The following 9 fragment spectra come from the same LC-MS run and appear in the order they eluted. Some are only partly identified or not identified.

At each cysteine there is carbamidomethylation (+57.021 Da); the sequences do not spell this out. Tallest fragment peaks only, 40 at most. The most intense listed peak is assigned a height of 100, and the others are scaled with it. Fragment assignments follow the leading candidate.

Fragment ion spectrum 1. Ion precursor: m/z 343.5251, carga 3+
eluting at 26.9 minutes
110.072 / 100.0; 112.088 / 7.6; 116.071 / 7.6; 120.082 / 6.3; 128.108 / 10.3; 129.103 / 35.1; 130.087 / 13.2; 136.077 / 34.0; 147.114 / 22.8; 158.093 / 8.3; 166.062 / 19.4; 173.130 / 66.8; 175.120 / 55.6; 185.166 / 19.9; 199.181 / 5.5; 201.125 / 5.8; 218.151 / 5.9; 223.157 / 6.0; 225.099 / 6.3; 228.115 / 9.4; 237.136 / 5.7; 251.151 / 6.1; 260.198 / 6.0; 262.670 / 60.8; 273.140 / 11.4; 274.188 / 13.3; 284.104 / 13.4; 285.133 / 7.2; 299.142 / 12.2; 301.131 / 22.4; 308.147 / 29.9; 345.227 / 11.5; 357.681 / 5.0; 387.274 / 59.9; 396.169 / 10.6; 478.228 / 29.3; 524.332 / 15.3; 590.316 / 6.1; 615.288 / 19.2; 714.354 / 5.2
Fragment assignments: 175.12 = y1, 478.23 = y4, 615.29 = y5, 308.15 = y5^2, 714.35 = y6, 357.68 = y6^2, 201.13 = b2, 158.09 = y1-NH3, 299.14 = y5-H2O^2, 173.13 = a2, 225.10 = internal HS, 237.14 = internal VH, 110.07 = imm H, 112.09 = imm R-NH3
Proposed peptide: SIIVHSTDR picked at isotope +1 - 0.99

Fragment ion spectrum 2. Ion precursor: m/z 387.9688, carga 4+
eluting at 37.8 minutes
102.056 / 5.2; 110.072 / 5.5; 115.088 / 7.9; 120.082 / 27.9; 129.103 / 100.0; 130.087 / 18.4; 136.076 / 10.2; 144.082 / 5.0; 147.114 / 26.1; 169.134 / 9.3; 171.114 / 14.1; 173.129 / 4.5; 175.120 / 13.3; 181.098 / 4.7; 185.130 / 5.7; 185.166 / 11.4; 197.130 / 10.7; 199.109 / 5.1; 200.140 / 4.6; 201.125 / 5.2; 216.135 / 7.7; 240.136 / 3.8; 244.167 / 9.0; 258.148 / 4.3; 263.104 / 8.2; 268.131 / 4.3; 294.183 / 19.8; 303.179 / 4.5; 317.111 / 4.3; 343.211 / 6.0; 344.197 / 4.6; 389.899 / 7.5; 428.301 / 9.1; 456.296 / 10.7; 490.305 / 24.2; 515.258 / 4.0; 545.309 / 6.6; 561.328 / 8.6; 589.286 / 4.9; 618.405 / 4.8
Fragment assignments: 147.11 = y1, 294.18 = y2, 197.13 = y3^2, 490.31 = y4, 618.41 = y5, 216.14 = b2, 129.10 = y1-H2O, 130.09 = y1-NH3, 199.11 = b2-NH3, 317.11 = internal SND, 344.20 = internal PVF, 120.08 = imm F
Proposed peptide: SKPTSSNDLKPVFK picked at isotope +1 - 0.90

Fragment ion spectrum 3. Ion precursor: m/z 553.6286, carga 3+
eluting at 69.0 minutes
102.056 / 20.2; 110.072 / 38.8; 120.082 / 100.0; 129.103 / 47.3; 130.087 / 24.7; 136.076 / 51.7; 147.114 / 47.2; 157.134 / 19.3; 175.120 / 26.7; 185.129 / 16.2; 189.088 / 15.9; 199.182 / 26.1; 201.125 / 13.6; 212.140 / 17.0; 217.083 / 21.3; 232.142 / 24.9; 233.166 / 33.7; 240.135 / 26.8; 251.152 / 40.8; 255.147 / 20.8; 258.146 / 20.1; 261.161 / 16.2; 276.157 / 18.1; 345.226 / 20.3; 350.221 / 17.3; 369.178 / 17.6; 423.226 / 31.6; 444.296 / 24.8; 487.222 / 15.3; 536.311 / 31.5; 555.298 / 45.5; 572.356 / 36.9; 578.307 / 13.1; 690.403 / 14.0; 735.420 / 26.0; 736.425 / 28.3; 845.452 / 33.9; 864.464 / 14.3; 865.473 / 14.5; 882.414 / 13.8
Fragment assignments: 147.11 = y1, 276.16 = y2, 423.23 = y3, 536.31 = y4, 736.43 = y6, 865.47 = y7, 251.15 = b2, 350.22 = b3, 578.31 = b5, 129.10 = y1-H2O, 130.09 = y1-NH3, 258.15 = y2-H2O, 102.06 = imm E, 110.07 = imm H, 120.08 = imm F
Proposed peptide: LHVNNTNESILFEK picked at isotope +1 - 0.99

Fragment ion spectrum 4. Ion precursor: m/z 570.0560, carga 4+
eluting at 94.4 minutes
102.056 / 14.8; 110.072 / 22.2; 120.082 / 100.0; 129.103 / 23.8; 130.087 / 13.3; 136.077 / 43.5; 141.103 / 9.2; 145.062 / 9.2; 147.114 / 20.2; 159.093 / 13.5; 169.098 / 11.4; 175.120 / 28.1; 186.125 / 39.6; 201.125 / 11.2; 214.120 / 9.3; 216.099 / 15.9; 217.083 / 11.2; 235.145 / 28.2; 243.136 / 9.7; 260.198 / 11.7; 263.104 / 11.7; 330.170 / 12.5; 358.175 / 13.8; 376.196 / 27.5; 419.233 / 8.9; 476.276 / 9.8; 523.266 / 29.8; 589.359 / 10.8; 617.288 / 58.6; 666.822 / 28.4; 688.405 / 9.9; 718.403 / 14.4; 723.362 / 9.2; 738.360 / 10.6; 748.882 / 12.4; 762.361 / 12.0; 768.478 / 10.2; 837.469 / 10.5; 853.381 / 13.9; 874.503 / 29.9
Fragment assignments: 147.11 = y1, 260.20 = y2, 476.28 = y4, 589.36 = y5, 718.40 = y6, 617.29 = b11^2, 666.82 = b12^2, 723.36 = b13^2, 129.10 = y1-H2O, 130.09 = y1-NH3, 330.17 = internal EIS, 102.06 = imm E, 110.07 = imm H
Proposed peptide: IQAHGDRENPDVLIEISEIK picked at isotope +1 - 0.90

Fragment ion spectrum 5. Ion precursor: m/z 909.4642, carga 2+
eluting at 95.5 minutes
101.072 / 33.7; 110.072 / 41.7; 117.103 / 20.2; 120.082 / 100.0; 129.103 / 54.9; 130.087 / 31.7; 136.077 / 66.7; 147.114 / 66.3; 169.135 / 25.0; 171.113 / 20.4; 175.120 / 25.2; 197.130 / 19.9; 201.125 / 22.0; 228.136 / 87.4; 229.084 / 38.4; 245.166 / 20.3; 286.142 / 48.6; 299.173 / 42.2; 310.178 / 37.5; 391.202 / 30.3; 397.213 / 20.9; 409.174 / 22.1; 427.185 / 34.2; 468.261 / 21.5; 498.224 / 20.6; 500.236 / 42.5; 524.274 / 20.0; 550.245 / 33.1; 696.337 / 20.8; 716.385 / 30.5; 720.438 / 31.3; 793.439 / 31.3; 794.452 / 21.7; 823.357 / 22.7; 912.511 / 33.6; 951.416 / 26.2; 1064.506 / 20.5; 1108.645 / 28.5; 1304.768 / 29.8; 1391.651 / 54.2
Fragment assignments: 147.11 = y1, 310.18 = y2, 397.21 = y3, 720.44 = y6, 228.14 = b2, 299.17 = b3, 129.10 = y1-H2O, 130.09 = y1-NH3, 409.17 = internal AYSS, 101.07 = imm Q, 120.08 = imm F, 136.08 = imm Y
Proposed peptide: VQAYSSFGEQPLISYK picked at isotope +1 - 0.75

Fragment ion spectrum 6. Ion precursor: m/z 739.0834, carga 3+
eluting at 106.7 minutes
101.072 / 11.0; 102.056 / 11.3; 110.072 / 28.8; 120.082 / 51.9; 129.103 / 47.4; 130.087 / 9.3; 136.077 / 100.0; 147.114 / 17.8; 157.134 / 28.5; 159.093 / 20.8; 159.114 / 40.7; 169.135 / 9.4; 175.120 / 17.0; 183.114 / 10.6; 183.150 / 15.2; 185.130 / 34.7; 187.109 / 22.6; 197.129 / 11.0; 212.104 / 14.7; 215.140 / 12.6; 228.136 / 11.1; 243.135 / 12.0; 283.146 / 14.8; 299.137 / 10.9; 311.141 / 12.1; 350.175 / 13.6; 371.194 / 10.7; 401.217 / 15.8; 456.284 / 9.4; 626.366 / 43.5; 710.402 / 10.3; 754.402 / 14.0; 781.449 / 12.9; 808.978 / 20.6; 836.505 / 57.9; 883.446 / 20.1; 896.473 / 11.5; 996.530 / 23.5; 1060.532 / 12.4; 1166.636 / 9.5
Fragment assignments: 175.12 = y1, 401.22 = y3, 626.37 = y5, 836.51 = y7, 808.98 = y14^2, 187.11 = b2, 350.18 = b3, 159.11 = a2, 169.14 = internal PV-CO, 197.13 = internal PV, 283.15 = internal YF-CO, 311.14 = internal YF, 102.06 = imm E, 120.08 = imm F, 136.08 = imm Y
Proposed peptide: SVYFTPVDKDLLPLPKPER picked at isotope +1 - 0.90

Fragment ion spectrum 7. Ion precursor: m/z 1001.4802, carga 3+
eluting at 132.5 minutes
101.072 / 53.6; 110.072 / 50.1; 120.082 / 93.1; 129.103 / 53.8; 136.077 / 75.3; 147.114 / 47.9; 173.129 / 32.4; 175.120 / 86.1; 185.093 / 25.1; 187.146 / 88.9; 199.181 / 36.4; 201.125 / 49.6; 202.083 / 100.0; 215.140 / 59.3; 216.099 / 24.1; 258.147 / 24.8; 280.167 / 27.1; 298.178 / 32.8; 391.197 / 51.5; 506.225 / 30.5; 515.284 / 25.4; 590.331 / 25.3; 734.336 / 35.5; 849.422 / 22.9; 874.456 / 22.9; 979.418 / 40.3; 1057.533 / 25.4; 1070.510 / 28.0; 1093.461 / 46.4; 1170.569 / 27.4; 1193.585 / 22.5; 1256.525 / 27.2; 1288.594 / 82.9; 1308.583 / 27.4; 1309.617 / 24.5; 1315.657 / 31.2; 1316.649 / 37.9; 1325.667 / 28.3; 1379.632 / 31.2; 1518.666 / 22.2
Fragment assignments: 175.12 = y1, 590.33 = y5, 874.46 = y7, 1193.59 = y10, 1308.58 = y11, 1379.63 = y12, 215.14 = b2, 515.28 = b5, 187.15 = a2, 101.07 = imm Q, 110.07 = imm H, 120.08 = imm F
Proposed peptide: TLSNVQTSTCSIESLADGFDFHTSINR picked at isotope +2 - 0.90

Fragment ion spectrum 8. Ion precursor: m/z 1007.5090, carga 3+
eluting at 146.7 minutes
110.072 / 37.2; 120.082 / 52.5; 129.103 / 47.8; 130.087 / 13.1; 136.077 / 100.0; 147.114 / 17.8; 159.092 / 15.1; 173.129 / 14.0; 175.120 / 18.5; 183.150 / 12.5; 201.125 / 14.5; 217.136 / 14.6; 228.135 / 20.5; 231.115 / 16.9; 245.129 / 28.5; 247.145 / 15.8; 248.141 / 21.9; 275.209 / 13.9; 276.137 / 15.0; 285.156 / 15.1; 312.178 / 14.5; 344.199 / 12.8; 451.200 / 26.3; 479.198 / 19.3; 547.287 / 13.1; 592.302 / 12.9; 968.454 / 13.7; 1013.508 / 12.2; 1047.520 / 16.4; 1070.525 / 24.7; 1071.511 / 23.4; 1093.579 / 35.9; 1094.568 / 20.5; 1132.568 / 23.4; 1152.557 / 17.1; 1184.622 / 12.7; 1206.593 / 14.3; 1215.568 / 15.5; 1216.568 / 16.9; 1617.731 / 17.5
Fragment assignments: 147.11 = y1, 275.21 = y2, 1013.51 = y8, 1070.53 = y9, 592.30 = y10^2, 1132.57 = y19^2, 276.14 = b2, 1152.56 = b20^2, 129.10 = y1-H2O, 130.09 = y1-NH3, 479.20 = b4-NH3, 248.14 = a2, 217.14 = internal FP-CO, 245.13 = internal FP, 110.07 = imm H, 120.08 = imm F, 136.08 = imm Y
Proposed peptide: QFGYLFPNTEFEIHLIGPEAYYDKK picked at isotope +1 - 0.90

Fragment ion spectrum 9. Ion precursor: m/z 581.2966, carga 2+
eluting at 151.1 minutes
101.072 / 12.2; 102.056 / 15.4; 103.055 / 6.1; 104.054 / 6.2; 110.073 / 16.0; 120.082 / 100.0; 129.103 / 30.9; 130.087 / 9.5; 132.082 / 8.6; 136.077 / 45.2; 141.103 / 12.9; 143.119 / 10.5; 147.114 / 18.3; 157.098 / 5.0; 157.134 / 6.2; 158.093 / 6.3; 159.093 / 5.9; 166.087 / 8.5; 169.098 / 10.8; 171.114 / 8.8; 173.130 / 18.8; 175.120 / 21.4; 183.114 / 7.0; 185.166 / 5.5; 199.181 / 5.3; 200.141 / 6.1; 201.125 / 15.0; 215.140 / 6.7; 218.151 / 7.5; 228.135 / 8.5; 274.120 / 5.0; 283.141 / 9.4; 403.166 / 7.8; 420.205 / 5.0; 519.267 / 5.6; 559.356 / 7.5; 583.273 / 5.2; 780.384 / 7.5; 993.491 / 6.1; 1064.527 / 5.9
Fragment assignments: 175.12 = y1, 519.27 = y4, 780.38 = y6, 993.49 = y8, 1064.53 = y9, 169.10 = b2, 283.14 = b3, 158.09 = y1-NH3, 141.10 = a2, 120.08 = imm F, 159.09 = imm W
Proposed peptide: PANVNFGTWR - 0.99

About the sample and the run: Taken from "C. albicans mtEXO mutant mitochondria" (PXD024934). Source organism: Candida albicans. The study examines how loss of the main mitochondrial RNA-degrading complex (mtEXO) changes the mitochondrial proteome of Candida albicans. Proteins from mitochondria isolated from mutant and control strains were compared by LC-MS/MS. Sample conditions: material: isolated mitochondria; extract: FASP trypsin digest. Peptides were generated by digestion with trypsin. Instrument used: LTQ Orbitrap Elite. Fragmentation used: HCD.